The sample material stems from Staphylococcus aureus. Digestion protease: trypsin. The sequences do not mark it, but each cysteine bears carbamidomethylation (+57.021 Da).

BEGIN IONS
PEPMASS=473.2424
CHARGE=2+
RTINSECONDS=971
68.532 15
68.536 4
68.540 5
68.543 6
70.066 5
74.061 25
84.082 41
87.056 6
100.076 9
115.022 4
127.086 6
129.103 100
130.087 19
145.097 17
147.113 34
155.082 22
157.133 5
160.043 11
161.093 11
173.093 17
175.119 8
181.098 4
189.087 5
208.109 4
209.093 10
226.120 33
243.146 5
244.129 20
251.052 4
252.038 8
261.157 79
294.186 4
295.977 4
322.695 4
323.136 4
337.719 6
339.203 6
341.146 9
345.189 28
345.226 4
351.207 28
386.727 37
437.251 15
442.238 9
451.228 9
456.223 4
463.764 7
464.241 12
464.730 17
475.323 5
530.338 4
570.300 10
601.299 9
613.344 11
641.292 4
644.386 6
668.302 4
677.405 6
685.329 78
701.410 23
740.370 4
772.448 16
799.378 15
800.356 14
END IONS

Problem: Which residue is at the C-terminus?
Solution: It is lysine (K).

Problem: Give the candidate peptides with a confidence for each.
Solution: TSRPQDNK - very high, 99%

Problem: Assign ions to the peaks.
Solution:
mz,ion
129.103,y1-H2O+
261.157,y2+
685.329,b6+
84.082,Imm-K-NH3
147.113,y1+
226.120,internal-PQ
345.189,b3+
74.061,a1+
244.129,y2-NH3+
130.087,y1-NH3+
464.730,precursor-NH3++
799.378,b7+
464.241,precursor-H2O++
161.093,a2+
570.300,b5+
601.299,y5+
341.146,internal-PQD
442.238,b4+
87.056,Imm-N
189.087,b2+
70.066,Imm-P
243.146,y2-H2O+
668.302,b6-NH3+
740.370,y6-NH3+

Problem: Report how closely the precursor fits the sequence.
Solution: Calculation gives m/z 473.2411, hence an error of +2.8 ppm.

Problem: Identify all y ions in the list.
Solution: y1, y2 and y5.

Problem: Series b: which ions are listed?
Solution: b2, b3, b4, b5, b6 and b7.

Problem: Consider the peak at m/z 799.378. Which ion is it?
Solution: mz=799.378; ion=b7+; description=the first 7 residues (TSRPQDN), charge 1+